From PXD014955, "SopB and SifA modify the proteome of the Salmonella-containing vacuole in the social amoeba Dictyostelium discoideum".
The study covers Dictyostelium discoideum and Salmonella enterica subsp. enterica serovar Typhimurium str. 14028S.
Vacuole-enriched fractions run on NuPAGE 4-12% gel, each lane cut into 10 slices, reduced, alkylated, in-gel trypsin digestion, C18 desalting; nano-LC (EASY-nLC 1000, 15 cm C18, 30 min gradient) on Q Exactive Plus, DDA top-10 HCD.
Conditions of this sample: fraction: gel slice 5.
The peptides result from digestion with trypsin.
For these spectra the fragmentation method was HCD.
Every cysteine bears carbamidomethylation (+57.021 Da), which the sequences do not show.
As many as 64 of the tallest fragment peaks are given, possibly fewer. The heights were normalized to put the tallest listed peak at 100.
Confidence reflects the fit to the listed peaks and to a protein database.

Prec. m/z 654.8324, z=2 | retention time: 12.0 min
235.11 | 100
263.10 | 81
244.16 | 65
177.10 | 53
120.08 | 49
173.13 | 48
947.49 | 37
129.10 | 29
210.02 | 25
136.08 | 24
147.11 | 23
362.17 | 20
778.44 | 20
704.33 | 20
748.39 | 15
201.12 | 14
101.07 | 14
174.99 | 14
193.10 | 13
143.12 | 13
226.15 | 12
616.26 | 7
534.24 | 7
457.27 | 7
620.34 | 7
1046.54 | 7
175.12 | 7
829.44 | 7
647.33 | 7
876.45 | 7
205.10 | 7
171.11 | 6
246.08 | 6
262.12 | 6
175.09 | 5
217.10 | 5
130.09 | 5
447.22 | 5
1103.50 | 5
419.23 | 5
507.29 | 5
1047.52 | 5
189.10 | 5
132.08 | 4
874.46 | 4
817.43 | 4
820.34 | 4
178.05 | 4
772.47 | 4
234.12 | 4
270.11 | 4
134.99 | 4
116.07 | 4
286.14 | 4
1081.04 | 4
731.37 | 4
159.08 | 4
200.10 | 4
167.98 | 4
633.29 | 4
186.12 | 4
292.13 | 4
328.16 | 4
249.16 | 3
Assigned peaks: a2 = 235.11; b2 = 263.10; y2 = 244.16; imm. F = 120.08; y8 = 947.49; y1-18 = 129.10; imm. Y = 136.08; y1 = 147.11; b3 = 362.17; y6 = 748.39; imm. Q = 101.07; internal VA-28 = 143.12; y2-18 = 226.15; y4 = 457.27; y5 = 620.34; y7 = 876.45; internal VA = 171.11; b2-17 = 246.08; y1-17 = 130.09; y6-17 = 731.37; internal AQ = 200.10; internal QY = 292.13; internal AQQ = 328.16
Match: N(deam)FVAQQYNVPK (probable)
Modifications: deamidation on N1
Monoisotopic mass: 1307.6510 Da
Error: -0.6 ppm
Intensity explained: 59%
Protein match: Serine protease K12H4.7 (DDB_G0293014, Q54CF7)
Protein positions: 156-166
Species: Dictyostelium discoideum
Residues whose order the peaks leave open: N1-F2, N8-V9